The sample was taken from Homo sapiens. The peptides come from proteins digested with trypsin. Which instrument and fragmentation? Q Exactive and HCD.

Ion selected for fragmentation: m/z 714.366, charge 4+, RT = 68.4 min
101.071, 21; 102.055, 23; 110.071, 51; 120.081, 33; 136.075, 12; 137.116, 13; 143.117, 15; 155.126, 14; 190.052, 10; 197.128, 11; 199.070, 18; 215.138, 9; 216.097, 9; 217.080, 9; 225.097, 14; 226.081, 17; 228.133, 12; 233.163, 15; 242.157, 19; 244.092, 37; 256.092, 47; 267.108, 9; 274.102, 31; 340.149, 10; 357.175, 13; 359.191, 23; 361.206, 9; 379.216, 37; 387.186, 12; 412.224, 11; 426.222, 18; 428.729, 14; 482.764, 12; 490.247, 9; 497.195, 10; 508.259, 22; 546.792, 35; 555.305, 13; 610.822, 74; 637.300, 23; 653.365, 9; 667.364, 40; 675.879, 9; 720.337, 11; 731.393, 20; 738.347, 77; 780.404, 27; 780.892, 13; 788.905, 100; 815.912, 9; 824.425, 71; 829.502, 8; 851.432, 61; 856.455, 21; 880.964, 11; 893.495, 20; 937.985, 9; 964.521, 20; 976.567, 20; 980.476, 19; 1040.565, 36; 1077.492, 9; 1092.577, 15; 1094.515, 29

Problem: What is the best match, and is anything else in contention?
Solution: {"LR(+10.01)EFASHLQQLQDALNELTEEHSK(+8.01)": "99%"}

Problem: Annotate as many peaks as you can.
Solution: {"imm(Q)": 101.071, "imm(E)": 102.055, "imm(H)": 110.071, "imm(F)": 120.081, "y1-H2O": 137.116, "y1": 155.126, "int(LT-H2O)": 197.128, "int(LT)": 215.138, "int(QD-CO)": 216.097, "int(SH)": 225.097, "int(LN)": 228.133, "y2": 242.157, "int(QD)": 244.092, "int(EH)": 267.108, "int(LQD)": 357.175, "y3-H2O": 361.206, "y3": 379.216, "b7^2": 426.222, "b8^2": 482.764, "y4-H2O": 490.247, "int(TEEH)": 497.195, "y4": 508.259, "b9^2": 546.792, "b10^2": 610.822, "y5": 637.300, "b11^2": 667.364, "y6-H2O": 720.337, "b12^2": 731.393, "y6": 738.347, "b13^2": 788.905, "b14-NH3^2": 815.912, "b14^2": 824.425, "b7": 851.432, "b15^2": 880.964, "b16^2": 937.985, "b8": 964.521, "y8": 980.476, "y9-NH3": 1077.492, "b9": 1092.577, "y9": 1094.515}

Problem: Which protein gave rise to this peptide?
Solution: Nuclear mitotic apparatus protein 1 (NUMA1, Q14980), residues 327 to 350.